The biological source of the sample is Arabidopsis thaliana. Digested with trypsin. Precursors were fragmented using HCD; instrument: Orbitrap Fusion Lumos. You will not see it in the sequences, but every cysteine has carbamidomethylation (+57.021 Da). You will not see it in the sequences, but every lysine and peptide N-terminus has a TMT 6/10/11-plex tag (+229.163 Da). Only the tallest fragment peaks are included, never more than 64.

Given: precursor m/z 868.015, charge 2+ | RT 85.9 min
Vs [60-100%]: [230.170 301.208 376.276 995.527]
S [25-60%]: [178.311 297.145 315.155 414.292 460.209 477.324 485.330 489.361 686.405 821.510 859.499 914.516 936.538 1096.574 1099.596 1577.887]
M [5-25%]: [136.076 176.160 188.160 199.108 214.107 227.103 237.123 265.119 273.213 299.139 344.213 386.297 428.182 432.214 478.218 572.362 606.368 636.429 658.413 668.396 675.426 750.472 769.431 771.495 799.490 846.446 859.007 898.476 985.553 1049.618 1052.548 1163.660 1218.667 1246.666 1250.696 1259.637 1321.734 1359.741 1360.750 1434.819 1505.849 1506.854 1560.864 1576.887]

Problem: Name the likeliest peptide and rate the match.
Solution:
#1 AIASNIDANFLK (99%)

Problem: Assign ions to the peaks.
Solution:
* 230.17 = tag ion
* 273.21 = a1
* 301.21 = b1
* 376.28 = y1
* 386.30 = a2
* 414.29 = b2
* 485.33 = b3
* 489.36 = y2
* 572.36 = b4
* 636.43 = y3
* 658.41 = a5
* 668.40 = b5-H2O
* 686.41 = b5
* 750.47 = y4
* 771.50 = a6
* 799.49 = b6
* 821.51 = y5
* 859.01 = parent-H2O^2
* 859.50 = parent-NH3^2
* 914.52 = b7
* 936.54 = y6
* 985.55 = b8
* 1049.62 = y7
* 1099.60 = b9
* 1163.66 = y8
* 1218.67 = a10
* 1246.67 = b10
* 1250.70 = y9
* 1321.73 = y10
* 1359.74 = b11
* 1360.75 = b11 isotope
* 1434.82 = y11

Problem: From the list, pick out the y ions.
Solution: y1, y2, y3, y4, y5, y6, y7, y8, y9, y10 and y11.